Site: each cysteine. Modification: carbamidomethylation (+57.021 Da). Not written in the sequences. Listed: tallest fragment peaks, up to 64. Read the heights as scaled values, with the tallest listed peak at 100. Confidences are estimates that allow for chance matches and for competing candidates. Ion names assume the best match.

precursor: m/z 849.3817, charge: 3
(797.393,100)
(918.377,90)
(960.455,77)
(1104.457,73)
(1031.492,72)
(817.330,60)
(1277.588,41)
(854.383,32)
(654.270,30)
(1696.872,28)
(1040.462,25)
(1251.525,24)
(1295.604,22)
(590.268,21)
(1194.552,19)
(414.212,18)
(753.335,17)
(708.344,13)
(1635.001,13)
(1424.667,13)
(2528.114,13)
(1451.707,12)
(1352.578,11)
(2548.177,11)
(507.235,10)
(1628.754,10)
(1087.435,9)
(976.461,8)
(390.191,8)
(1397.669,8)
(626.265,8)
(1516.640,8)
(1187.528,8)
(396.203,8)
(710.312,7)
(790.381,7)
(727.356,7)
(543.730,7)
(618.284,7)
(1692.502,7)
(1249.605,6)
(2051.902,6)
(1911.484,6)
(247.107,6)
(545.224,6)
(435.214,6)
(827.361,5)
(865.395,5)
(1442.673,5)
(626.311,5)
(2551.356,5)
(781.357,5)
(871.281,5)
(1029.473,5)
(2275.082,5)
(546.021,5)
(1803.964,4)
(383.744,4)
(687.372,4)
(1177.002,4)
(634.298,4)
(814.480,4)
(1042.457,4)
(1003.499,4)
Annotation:
- b7-H2O^2, 390.191
- b3-H2O, 396.203
- b3, 414.212
- y4, 507.235
- y8-H2O^2, 543.730
- y5-CH4SO, 590.268
- int. PNTAYA, 618.284
- y9^2, 626.265
- y5, 654.270
- b6-H2O, 708.344
- y6-CH4SO, 753.335
- b7, 797.393
- y6, 817.330
- y7-CH4SO, 854.383
- b14^2, 865.395
- y7, 918.377
- b8, 960.455
- a9, 1003.499
- b9, 1031.492
- y8-CH4SO, 1040.462
- y8-NH3, 1087.435
- y8, 1104.457
- y9-CH4SO, 1187.528
- b10, 1194.552
- y9, 1251.525
- b11-H2O, 1277.588
- b11, 1295.604
- y10, 1352.578
- b12-H2O, 1424.667
- b12, 1442.673
- b13, 1628.754
Candidates, best first:
1. HLYPNTAYAYTFWTYM[+15.9949]M[+15.9949]NAR (high)
Matched intensity: 78%
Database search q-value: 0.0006
Precursor neutral mass: 2545.123 Da
Order not shown by the fragments: H1-Y3, P4-A7, M17-R20

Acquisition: This one is from Mus musculus. Sample conditions: treatment: proximity-dependent biotinylation of Lima1 interactors; extract: anti-biotin antibody enrichment of biotinylated peptides. Peptides were generated by digestion with trypsin. The instrument in this experiment was timsTOF Pro. Fragments with a clear isotope pattern were recalculated as singly charged ions.